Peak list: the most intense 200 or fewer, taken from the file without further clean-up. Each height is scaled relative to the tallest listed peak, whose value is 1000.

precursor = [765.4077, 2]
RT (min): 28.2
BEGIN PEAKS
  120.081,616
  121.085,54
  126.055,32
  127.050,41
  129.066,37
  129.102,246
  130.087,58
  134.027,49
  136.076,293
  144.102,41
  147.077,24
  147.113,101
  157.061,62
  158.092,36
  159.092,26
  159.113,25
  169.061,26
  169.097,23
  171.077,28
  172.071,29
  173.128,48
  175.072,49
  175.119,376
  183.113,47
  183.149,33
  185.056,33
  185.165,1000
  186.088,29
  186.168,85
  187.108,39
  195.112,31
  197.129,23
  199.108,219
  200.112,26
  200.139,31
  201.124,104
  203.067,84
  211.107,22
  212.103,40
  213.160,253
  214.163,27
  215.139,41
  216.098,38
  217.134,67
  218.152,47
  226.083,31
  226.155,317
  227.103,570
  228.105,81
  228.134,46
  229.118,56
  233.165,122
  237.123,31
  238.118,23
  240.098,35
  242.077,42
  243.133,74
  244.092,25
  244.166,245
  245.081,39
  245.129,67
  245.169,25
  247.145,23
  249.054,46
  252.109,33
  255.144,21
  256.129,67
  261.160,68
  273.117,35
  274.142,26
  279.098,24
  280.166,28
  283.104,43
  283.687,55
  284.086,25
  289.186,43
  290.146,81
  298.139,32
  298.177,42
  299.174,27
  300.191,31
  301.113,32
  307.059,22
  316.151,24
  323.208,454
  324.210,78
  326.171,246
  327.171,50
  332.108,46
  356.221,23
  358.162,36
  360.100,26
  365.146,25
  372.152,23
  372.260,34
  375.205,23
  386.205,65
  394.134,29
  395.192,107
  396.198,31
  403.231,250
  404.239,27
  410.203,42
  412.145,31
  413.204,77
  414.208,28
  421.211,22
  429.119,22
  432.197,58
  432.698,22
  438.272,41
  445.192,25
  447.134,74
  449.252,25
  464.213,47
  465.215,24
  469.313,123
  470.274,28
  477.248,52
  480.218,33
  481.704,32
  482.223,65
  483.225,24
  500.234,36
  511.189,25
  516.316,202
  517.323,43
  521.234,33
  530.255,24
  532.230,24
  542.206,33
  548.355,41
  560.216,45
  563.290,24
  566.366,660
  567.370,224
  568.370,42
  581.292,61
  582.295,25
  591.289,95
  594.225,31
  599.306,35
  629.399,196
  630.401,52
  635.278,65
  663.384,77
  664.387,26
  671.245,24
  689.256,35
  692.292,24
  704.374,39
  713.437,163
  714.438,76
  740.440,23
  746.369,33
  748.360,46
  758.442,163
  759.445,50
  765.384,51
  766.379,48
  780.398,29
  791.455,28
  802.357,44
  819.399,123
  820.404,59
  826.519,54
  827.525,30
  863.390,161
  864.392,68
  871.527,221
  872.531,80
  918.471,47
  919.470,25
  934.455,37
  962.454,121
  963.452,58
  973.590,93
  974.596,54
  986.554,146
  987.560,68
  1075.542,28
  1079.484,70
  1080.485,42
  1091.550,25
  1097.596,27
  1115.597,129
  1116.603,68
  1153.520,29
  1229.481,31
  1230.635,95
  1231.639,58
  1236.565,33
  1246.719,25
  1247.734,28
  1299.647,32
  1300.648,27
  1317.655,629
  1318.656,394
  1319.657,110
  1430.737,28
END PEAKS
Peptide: VISDEDLELLLDR (confidence 0.99)
Chemical formula: C66H112N16O25; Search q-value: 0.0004; From protein: Lymphocyte-specific helicase (Hells, Q60848); Location: 774-786; Organism: Mus musculus; Observed mass: 1528.801 Da; Order not fixed by the main ion series: none
Fragment annotation: y1 175.119, y2 290.146, y3 403.231, y4 516.316, y5 629.399, y6 758.442, y7 871.527, y8 986.554, y9 1115.597, y11 1317.655, y12 1430.737, b2 213.160, b3 300.191, y1-17 158.092, y2-17 273.117, y3-17 386.205, y9-18 1097.596, y11-18 1299.647, a2 185.165, int. ISD-18 298.139, int. ISD 316.151, int. SDE 332.108, int. LEL 356.221, int. EDL 358.162, int. ISDE 445.192, int. SDED 447.134, a2 iso1 186.168, b2 iso1 214.163, y4 iso1 517.323, y5 iso1 630.401, y6 iso1 759.445, y7 iso1 872.531, y8 iso1 987.560, y9 iso1 1116.603, y11-18 iso1 1300.648, y11 iso1 1318.656, y11 iso2 1319.657

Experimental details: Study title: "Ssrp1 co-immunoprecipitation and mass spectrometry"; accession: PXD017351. Source organism: Mus musculus. Anti-HA magnetic bead immunoprecipitation from cell lysates, SDS elution, SDS-PAGE, digestion and labelling; EASY-nLC 1200 coupled to Q Exactive HF-X; searched with Proteome Discoverer 2.2. The sample: strain: E14 embryonic stem cells; material: cells; treatment: bait: 3HA-Ssrp1; extract: anti-HA immunoprecipitation. Proteins were cut into peptides with trypsin. MS2 fragmentation method: HCD.